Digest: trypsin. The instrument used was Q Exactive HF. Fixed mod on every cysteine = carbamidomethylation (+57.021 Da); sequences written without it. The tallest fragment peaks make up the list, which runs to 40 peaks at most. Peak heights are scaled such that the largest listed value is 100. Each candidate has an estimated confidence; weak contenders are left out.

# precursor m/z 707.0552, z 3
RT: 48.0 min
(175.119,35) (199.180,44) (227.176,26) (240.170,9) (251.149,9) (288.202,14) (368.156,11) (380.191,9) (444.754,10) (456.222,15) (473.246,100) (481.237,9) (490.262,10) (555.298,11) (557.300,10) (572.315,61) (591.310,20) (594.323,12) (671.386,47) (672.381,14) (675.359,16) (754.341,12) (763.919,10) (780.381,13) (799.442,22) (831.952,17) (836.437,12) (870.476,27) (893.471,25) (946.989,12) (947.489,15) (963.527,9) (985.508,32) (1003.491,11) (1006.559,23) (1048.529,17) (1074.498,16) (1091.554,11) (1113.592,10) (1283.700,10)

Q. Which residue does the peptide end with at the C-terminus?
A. Arginine, symbol R.

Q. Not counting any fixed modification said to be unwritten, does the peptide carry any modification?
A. None.

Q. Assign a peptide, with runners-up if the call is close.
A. {"ILTEHLEGIKDAQVVPSNR": 0.99}

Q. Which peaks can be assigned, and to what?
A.
* 175.119 = y(1)+
* 473.246 = y(4)+
* 572.315 = y(5)+
* 671.386 = y(6)+
* 799.442 = y(7)+
* 870.476 = y(8)+
* 985.508 = y(9)+
* 1113.592 = y(10)+
* 557.300 = y(10)++
* 1283.700 = y(12)+
* 831.952 = y(15)++
* 946.989 = y(17)++
* 227.176 = b(2)+
* 594.323 = b(5)+
* 836.437 = b(7)+
* 893.471 = b(8)+
* 1006.559 = b(9)+
* 456.222 = y(4)-NH3+
* 555.298 = y(5)-NH3+
* 199.180 = a(2)+
* 251.149 = HL internal
* 368.156 = TEH internal
* 380.191 = EHL internal
* 481.237 = LTEH internal
* 947.489 = y(17)++ isotope

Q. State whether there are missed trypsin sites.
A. Missed cleavages: 1; C-terminal to K10.

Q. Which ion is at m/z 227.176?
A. Ion b(2)+ is the peak at m/z 227.176: the first 2 residues (IL), charge 1+.

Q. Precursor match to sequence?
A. Using the theoretical m/z of 707.0550, one obtains an error of +0.2 ppm.

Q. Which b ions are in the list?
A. b2, b5, b7, b8 and b9.